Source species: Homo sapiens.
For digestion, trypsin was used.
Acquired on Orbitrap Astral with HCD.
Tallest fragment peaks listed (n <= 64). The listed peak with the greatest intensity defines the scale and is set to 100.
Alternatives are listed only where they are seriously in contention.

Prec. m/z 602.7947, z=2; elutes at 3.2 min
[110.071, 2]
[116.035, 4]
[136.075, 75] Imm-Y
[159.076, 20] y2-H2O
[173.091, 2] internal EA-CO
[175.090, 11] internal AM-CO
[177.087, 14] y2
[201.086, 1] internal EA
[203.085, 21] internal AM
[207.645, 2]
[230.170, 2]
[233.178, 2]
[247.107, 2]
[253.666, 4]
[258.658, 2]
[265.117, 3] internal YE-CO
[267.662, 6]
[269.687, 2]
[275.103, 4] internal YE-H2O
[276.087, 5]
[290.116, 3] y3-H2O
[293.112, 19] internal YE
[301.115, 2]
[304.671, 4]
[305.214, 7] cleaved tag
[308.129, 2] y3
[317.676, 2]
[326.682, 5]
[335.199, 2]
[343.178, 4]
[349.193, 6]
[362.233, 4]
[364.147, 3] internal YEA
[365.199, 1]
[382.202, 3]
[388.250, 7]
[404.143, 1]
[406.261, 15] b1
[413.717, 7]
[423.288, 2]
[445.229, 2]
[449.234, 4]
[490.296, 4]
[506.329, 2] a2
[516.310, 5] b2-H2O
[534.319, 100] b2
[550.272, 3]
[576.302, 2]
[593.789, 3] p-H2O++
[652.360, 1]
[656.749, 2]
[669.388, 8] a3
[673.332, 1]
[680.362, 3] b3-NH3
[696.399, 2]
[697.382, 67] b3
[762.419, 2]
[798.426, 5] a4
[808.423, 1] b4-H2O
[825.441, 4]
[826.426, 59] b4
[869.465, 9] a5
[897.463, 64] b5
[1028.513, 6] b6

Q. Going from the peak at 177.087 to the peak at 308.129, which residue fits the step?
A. The match is methionine (M): gap 131.042, residue mass 131.040.

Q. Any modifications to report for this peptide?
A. Yes: a TMTpro tag on the N-terminus.

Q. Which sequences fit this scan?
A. [TMTpro]-TQYEAMAS, 99%

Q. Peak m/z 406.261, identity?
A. For m/z 406.261, the assignment is b1: the first residue (T), charge 1+.

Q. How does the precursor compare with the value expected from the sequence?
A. Taking 602.7956 as the calculated m/z, the error equals -1.5 ppm.